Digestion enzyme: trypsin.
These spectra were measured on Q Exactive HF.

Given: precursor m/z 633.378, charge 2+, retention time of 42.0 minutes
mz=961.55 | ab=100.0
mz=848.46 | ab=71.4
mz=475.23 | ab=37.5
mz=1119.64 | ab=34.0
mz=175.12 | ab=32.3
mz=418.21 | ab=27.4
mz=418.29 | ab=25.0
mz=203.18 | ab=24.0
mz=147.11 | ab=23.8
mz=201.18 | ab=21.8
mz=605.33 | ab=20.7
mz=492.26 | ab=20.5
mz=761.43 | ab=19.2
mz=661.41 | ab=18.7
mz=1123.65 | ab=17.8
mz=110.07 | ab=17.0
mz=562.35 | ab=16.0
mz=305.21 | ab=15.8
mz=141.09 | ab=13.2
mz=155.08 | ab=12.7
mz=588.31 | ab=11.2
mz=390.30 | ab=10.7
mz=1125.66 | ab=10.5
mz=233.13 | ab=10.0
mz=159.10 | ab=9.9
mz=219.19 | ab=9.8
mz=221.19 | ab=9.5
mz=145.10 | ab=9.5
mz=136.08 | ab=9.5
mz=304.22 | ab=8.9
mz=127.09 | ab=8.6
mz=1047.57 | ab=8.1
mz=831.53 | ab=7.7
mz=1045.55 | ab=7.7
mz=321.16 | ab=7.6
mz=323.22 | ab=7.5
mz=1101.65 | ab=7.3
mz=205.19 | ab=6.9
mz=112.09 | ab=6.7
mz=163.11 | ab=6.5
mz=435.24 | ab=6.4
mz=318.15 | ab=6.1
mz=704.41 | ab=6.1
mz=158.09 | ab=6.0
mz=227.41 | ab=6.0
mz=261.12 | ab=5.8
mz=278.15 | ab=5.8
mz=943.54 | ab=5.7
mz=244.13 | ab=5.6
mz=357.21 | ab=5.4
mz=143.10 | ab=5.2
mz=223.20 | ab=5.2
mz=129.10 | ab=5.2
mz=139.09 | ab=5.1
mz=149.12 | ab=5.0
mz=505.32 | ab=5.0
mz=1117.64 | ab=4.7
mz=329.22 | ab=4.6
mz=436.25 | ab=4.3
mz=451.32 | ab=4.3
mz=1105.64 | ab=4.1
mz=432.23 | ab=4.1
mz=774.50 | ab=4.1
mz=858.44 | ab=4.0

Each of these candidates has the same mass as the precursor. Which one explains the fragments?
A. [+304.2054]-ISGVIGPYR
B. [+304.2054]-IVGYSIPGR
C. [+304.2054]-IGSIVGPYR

Answer: A

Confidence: 99%
Fragment assignments: imm. R-NH3 112.09; int GP-CO 127.09; imm. Y 136.08; int GP 155.08; y1-NH3 158.09; y1 175.12; int PY-CO 233.13; int SGV 244.13; int PY 261.12; int GPY 318.15; y2-NH3 321.16; int SGVI 357.21; a1 390.30; y3-NH3 418.21; b1 418.29; y3 435.24; y4-NH3 475.23; y4 492.26; b2 505.32; b3 562.35; y5-NH3 588.31; y5 605.33; b4 661.41; y6 704.41; y7 761.43; b5 774.50; b6 831.53; y8 848.46